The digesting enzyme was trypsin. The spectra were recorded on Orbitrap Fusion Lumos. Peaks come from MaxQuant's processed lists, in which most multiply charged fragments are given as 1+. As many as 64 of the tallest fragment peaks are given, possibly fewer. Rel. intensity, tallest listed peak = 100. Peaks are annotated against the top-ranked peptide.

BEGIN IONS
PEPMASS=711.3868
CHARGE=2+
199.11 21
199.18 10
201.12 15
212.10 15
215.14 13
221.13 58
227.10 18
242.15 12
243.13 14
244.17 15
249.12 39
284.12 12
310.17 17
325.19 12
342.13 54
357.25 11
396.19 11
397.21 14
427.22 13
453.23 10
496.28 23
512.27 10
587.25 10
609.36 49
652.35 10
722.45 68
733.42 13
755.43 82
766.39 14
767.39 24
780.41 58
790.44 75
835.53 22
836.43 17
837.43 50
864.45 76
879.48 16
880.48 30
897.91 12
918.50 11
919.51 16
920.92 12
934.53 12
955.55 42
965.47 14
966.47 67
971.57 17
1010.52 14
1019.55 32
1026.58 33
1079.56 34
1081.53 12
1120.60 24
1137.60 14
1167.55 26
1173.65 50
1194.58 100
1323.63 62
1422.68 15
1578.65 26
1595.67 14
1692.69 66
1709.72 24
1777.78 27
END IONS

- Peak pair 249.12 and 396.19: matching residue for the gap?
  Between the peaks lies a gap of 147.07, matching phenylalanine (F), for which the residue mass is 147.07.

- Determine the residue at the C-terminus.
  K = lysine.

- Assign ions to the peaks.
  221.13: a2; 244.17: y2; 249.12: b2; 357.25: y3; 396.19: b3; 512.27: internal PDSVL; 652.35: y12-NH3++; 755.43: y7; 955.55: y9; 1026.58: y10; 1173.65: y11

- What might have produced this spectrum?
  * TFFASLPDSVLPK | secure

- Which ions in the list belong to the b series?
  b2 and b3.

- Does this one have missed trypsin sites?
  Missed sites: 0.

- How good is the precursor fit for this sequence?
  The deviation from the calculated m/z of 711.3874 is -0.8 ppm.